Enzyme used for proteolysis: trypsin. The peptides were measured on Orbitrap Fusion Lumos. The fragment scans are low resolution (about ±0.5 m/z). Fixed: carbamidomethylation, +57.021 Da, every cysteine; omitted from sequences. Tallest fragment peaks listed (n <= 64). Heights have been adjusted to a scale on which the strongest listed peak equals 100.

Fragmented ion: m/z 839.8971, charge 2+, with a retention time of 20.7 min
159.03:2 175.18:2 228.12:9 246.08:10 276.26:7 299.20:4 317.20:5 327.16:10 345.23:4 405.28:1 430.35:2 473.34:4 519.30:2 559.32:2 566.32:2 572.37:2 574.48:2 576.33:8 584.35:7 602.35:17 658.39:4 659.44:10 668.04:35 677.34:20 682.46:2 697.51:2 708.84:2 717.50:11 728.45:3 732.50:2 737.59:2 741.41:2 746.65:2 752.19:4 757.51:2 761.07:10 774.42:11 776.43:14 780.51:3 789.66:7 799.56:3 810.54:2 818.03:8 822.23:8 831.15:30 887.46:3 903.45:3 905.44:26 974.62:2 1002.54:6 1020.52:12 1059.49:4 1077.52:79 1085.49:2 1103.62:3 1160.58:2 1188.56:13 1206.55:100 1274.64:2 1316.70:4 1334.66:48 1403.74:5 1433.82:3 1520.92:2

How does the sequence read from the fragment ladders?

The neutral mass of the precursor (m/z 839.8971, 2+) is 1677.780 Da.

y series, read from the C-terminus, beginning at water plus a proton (19.018):
y1 175.18: +156.16 = R
y2 276.26: +101.08 = T
y3 405.28: +129.02 = E
y4 519.30: +114.02 = N
y5 576.33: +57.03 = G
y6 677.34: +101.01 = T
y7 776.43: +99.09 = V
y8 905.44: +129.01 = E
y9 1020.52: +115.08 = D
y10 1077.52: +57.00 = G
y11 1206.55: +129.03 = E
y12 1334.66: +128.11 = K/Q
y13 1433.82: +99.16 = V
Difference between MH+ and the last y ion: 244.97 = a gap, perhaps M + N

b series from the N-terminal end, starting value H+ (1.007):
b(n) 246.08: +245.07 = a gap, perhaps M + N
b(n) 345.23: +99.15 = V
b(n) 473.34: +128.11 = K/Q
b(n) 602.35: +129.01 = E
b(n) 659.44: +57.09 = G
b(n) 774.42: +114.98 = D
b(n) 903.45: +129.03 = E
b(n) 1002.54: +99.09 = V
b(n) 1103.62: +101.08 = T
b(n) 1160.58: +56.96 = G
b(n) 1274.64: +114.06 = N
b(n) 1403.74: +129.10 = E
The gap from the last b ion to the whole peptide (MH+, less water) is 257.04, which corresponds to a gap, perhaps A + W, or C(+57.02) + P, or E + K/Q, or R + T

Sequence with mass gaps: [245.07 Da]V(K/Q)EGDEVTGNETR.

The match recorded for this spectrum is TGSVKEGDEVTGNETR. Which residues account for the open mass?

245.07: TGS, 245.101 by calculation
Peptide mass: 1677.781 Da (calculated).

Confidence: very high, 99%
Assignments:
y11+: 1206.55
y10+: 1077.52
y12+: 1334.66
y12++: 668.04
prec-H2O++: 831.15
y8+: 905.44
y6+: 677.34
b6+: 602.35
y7+: 776.43
y11-H2O+: 1188.56
y9+: 1020.52
y13++: 717.50
b8+: 774.42
y14++: 761.07
b4-H2O+: 327.16
b3+: 246.08
b7+: 659.44
b3-H2O+: 228.12
y5+: 576.33
b6-H2O+: 584.35
y15++: 789.66
y2+: 276.26
b10+: 1002.54
a4+: 317.20
b14+: 1403.74
b4+: 345.23
y10-H2O+: 1059.49
y12-H2O+: 1316.70
b5+: 473.34
b9+: 903.45
y15-H2O++: 780.51
b11+: 1103.62
y13+: 1433.82
y8-H2O+: 887.46
b13+: 1274.64
b8-NH3+: 757.51
y5-NH3+: 559.32
y1+: 175.18
b12+: 1160.58
y4+: 519.30
y3+: 405.28